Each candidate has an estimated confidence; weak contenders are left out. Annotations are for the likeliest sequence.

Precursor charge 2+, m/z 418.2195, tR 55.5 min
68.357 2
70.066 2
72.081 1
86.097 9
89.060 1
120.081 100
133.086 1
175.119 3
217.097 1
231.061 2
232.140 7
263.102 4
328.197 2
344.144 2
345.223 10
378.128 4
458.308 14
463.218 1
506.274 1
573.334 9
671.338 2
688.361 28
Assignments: 175.119: y1, 232.140: y2, 345.223: y3, 458.308: y4, 573.334: y5, 688.361: y6, 263.102: b2, 378.128: b3, 328.197: y3-NH3, 671.338: y6-NH3, 231.061: int(N[Deamidated]D), 344.144: int(N[Deamidated]DI), 86.097: immonium L/I, 120.081: immonium F
ID: FN[Deamidated]DILGR
Confidence in the match: near certain
Alternative assignments: n/a
PTMs: deamidation on N2
Calculated monoisotopic mass: 834.4236 Da
Error: +1.1 ppm
Intensity explained: 94%
Bonds covered: 6 of 6
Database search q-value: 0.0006
Order not shown by the fragments: none

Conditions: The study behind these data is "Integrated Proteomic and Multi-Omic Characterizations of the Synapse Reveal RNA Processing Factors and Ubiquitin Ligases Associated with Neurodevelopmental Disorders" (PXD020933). Species in the dataset: Homo sapiens and Mus musculus. The study maps the composition of the excitatory synapse by proteomics of postsynaptic density (PSD) preparations from human iPSC-derived induced neurons and third-trimester fetal human cortex. It also maps the interactors of the neurodevelopmental disorder proteins CUL3 and DDX3X by immunoprecipitation from adult mouse cortex, with IgG as control. Recorded for this sample: material: cortex; genotype: wild type; treatment: immunoprecipitation with anti-DDX3X; time: adult; extract: immunoprecipitate. Proteins were subjected to digestion with trypsin. Data were collected with HCD fragmentation on Q Exactive.